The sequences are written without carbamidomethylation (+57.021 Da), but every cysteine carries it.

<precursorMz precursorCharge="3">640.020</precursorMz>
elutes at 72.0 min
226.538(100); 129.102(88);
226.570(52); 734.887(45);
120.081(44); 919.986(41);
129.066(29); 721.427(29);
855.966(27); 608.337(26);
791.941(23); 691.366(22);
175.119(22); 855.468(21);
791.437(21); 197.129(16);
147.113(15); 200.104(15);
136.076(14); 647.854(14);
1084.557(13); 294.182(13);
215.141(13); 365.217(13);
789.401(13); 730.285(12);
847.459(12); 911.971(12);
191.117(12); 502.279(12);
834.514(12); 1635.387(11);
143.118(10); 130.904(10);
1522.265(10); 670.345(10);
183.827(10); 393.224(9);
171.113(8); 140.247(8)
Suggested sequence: KIPGGGMQDSLLISGVAFK
Assignment confidence: 0.90
Calculated mass: 1917.0394 Da
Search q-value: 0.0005
Peak annotations: 129.10: y1-H2O, 120.08: imm. F, 721.43: y7, 608.34: y6, 147.11: y1, 1084.56: b11, 294.18: y2, 365.22: y3, 834.51: y8

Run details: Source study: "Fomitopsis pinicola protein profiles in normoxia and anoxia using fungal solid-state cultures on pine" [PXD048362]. Sampled organism(s): Fomitopsis pinicola. The peptides result from digestion with trypsin. Instrument used: Orbitrap Exploris 480.